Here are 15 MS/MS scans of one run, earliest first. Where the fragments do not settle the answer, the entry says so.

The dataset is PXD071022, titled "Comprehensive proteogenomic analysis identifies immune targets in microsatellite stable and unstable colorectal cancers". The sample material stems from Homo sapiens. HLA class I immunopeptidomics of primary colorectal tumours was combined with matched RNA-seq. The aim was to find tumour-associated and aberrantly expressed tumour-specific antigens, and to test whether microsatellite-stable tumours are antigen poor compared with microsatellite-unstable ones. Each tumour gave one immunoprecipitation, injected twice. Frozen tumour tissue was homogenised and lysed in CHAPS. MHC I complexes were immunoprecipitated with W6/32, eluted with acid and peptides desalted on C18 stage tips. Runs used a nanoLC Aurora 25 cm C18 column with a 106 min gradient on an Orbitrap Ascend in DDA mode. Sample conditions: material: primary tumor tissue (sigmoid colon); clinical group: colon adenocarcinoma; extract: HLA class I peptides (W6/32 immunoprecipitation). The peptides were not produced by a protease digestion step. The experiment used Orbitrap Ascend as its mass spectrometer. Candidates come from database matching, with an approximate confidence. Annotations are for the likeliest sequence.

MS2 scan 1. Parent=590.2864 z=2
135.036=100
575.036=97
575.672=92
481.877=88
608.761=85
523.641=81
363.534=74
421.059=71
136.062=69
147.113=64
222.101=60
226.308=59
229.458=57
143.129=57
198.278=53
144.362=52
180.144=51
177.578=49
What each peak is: -
Candidate sequences: no peptide assigned
Precursor neutral mass: 1178.558 Da

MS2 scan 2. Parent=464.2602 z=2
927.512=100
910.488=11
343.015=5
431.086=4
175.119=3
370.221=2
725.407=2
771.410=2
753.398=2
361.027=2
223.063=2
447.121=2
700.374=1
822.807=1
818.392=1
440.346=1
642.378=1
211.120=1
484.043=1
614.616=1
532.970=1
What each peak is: 175.119 [y1+], 211.120 [b2-NH3+], 370.221 [b4+], 700.374 [y7+], 725.407 [a8+], 753.398 [b8+], 771.410 [y8+], 927.512 [parent+]
Candidate sequences: {"RAAATNPAR": "strong"}
PTMs: none; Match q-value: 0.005; Protein match: Insulin-like 3 (INSL3, P51460); Precursor neutral mass: 926.506 Da

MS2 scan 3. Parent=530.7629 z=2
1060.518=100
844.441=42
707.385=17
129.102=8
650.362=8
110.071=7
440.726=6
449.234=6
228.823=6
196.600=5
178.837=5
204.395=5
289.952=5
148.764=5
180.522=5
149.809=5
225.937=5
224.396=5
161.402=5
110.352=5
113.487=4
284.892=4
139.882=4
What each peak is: 110.071 [immonium H], 650.362 [y5+], 707.385 [y6+], 844.441 [y7+], 1060.518 [parent+]
Candidate sequences: {"SEHGPRKSY": "strong"}
PTMs: none; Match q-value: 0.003; Protein match: Three-prime repair exonuclease 1 (TREX1, Q9NSU2); Precursor neutral mass: 1059.511 Da

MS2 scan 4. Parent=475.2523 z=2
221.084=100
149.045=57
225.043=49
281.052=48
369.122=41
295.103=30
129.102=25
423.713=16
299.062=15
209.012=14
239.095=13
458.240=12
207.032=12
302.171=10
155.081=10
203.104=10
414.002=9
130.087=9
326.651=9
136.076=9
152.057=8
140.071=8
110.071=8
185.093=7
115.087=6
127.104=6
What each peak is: -
Candidate sequences: no peptide assigned
Precursor neutral mass: 948.490 Da

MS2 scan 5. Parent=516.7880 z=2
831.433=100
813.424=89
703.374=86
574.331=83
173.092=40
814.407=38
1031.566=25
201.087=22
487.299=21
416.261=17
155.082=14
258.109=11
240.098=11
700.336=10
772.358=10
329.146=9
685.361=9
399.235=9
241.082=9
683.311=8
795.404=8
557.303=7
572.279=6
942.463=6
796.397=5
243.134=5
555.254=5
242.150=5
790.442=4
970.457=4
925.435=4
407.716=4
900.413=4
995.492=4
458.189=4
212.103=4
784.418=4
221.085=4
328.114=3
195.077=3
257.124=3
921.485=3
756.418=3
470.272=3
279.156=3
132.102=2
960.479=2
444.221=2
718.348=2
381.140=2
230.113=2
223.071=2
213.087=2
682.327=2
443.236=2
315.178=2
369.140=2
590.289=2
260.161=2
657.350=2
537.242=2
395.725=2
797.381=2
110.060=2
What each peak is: -
Candidate sequences: no confident match
Precursor neutral mass: 1031.561 Da
Several fragments fit a peptide of similar m/z: AEQESARQL [z=2] - 132.102 [y1+], 201.087 [b2+], 260.161 [y2+], 329.146 [b3+], 416.261 [y3+], 458.189 [b4+], 487.299 [y4+], 574.331 [y5+], 703.374 [y6+], 772.358 [b7+], 831.433 [y7+], 900.413 [b8+], 960.479 [y8+]

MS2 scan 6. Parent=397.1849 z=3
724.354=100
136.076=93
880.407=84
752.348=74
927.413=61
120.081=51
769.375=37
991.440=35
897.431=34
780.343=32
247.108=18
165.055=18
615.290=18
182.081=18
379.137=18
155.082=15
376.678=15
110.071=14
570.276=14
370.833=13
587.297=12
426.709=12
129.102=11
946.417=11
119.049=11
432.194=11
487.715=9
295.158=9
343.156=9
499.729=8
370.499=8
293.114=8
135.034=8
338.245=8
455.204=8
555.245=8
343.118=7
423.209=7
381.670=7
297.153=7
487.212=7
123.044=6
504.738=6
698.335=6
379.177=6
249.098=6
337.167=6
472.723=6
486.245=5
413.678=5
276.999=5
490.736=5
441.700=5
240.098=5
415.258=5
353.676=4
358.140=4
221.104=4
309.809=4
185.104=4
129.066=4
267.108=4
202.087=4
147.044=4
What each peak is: -
Candidate sequences: unassigned
Precursor neutral mass: 1188.533 Da

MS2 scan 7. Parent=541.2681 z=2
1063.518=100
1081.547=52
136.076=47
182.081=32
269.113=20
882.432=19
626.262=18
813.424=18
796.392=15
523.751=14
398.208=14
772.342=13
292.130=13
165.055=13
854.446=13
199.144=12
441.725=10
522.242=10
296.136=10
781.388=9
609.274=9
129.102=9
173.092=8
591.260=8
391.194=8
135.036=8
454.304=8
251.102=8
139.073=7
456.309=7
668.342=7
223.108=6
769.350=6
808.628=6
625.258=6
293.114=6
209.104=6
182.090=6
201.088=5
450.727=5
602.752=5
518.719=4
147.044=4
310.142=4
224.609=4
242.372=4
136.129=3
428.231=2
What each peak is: 136.076 [immonium Y], 182.081 [y1+], 182.090 [b2-H2O+], 251.102 [y2-H2O+], 269.113 [y2+], 398.208 [b7-H2O++], 441.725 [y7++], 450.727 [b8++], 668.342 [b6-NH3+], 769.350 [y6+], 796.392 [b7-NH3+], 813.424 [b7+], 882.432 [y7+]
Candidate sequences: {"QALRESQSY": "moderate"}
Precursor neutral mass: 1080.522 Da

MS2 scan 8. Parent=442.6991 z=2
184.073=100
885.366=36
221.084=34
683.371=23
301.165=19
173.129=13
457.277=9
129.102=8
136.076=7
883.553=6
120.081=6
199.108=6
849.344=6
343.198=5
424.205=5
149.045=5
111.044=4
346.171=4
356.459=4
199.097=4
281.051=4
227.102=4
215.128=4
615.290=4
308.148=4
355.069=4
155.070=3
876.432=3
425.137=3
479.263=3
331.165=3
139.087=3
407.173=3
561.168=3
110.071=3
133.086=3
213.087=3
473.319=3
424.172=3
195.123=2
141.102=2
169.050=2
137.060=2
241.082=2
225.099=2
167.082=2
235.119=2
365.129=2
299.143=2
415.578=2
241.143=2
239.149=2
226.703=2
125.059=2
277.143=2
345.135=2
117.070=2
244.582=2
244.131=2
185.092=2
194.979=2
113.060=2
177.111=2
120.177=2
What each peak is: -
Candidate sequences: unidentified
Precursor neutral mass: 883.384 Da

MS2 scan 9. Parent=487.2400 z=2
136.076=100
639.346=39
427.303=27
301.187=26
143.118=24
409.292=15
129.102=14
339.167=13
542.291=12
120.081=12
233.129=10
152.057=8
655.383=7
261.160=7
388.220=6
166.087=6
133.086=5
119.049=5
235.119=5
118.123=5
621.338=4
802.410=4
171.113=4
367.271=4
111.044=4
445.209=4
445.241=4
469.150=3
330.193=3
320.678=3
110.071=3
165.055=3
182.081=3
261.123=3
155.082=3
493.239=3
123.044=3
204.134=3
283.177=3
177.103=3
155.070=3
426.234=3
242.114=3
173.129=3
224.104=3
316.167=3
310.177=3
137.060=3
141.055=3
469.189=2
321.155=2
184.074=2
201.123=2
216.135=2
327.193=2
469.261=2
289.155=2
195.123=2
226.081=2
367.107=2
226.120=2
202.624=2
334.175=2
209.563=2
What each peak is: -
Candidate sequences: no confident match
Precursor neutral mass: 972.465 Da

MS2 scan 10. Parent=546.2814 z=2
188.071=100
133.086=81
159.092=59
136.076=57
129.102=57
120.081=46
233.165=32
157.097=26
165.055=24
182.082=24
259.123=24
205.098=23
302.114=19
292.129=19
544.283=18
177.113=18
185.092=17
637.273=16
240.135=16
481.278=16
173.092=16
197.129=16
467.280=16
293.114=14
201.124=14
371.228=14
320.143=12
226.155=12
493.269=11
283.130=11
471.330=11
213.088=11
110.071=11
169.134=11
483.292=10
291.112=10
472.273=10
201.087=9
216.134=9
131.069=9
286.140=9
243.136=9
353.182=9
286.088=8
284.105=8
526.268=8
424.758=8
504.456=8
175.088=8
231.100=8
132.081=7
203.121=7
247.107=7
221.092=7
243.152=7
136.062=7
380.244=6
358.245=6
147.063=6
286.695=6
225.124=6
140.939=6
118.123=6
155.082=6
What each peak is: -
Candidate sequences: unassigned
Precursor neutral mass: 1090.548 Da

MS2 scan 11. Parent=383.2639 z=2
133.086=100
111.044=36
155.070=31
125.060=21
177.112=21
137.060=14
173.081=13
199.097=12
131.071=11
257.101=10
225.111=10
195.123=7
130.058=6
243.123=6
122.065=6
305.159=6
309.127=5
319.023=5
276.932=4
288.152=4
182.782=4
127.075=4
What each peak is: -
Candidate sequences: unassigned
Precursor neutral mass: 764.513 Da

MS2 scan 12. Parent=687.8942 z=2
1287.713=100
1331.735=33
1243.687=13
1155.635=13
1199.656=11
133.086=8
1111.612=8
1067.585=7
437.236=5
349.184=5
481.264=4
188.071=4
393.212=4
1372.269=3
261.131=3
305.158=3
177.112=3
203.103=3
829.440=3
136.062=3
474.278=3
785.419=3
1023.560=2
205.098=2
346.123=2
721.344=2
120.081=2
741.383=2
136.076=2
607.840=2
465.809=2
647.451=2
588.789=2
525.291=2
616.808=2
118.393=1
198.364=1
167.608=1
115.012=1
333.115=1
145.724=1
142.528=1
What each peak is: -
Candidate sequences: no reliable match
Precursor neutral mass: 1373.774 Da

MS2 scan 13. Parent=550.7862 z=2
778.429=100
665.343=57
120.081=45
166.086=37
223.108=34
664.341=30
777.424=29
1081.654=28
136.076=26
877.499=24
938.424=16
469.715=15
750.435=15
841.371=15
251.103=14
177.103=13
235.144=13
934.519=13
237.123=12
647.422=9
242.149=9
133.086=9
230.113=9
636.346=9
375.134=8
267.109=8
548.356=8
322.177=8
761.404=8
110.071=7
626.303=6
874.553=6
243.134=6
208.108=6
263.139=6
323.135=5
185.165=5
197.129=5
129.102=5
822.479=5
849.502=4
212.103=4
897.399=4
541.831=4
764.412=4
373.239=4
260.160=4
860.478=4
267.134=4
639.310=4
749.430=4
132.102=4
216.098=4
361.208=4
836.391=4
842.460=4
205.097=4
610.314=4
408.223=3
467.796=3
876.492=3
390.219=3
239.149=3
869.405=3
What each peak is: -
Candidate sequences: unidentified
Precursor neutral mass: 1099.558 Da

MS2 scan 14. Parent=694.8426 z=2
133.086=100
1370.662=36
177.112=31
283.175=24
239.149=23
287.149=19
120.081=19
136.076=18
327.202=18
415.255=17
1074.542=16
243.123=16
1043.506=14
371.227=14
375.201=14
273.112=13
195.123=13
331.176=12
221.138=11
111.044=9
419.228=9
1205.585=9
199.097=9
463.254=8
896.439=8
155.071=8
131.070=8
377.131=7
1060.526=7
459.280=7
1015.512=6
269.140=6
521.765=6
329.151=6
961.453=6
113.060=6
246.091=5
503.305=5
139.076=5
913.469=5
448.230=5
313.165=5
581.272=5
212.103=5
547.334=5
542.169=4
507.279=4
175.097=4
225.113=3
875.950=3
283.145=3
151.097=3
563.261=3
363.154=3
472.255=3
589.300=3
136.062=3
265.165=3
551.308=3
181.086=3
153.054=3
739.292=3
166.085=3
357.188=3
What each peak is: 120.081 [immonium F], 136.076 [immonium Y], 166.085 [y1+], 287.149 [a2+], 329.151 [y2+], 448.230 [b7-H2O++], 521.765 [b8-H2O++], 896.439 [b7-NH3+], 913.469 [b7+], 961.453 [y7+], 1043.506 [b8-NH3+], 1060.526 [b8+], 1074.542 [y8+], 1205.585 [b9-H2O+]
Candidate sequences: {"QWLNRSQFYF": "strong"}
PTMs: none; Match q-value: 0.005; Protein match: WD repeat-containing protein 75 (WDR75, Q8IWA0); Precursor neutral mass: 1387.671 Da

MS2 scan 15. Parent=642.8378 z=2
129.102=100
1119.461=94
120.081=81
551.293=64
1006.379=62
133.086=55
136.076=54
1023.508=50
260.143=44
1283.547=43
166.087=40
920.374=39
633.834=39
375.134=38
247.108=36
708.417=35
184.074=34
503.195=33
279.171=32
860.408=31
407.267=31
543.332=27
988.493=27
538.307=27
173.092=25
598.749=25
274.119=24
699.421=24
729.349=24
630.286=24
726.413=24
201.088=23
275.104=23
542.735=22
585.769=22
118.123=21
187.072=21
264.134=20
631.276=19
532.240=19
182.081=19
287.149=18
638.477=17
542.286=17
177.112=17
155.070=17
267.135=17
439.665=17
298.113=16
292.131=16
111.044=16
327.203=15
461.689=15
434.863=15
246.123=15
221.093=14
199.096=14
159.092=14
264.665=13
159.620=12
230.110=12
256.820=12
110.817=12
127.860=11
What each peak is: 120.081 [immonium F], 136.076 [immonium Y], 166.087 [y1+], 264.134 [a2+], 274.119 [b2-H2O+], 275.104 [b2-NH3+], 279.171 [y2+], 292.131 [b2+], 327.203 [internal GVAV], 407.267 [y3+], 538.307 [y4+], 551.293 [b10-H2O++], 630.286 [b6-H2O+], 631.276 [b6-NH3+], 633.834 [parent-H2O++], 708.417 [y6+], 860.408 [b8-H2O+], 988.493 [b9-H2O+]
Candidate sequences: {"QYEGVAVMKLF": "very strong"}
PTMs: none; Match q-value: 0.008; Precursor neutral mass: 1283.661 Da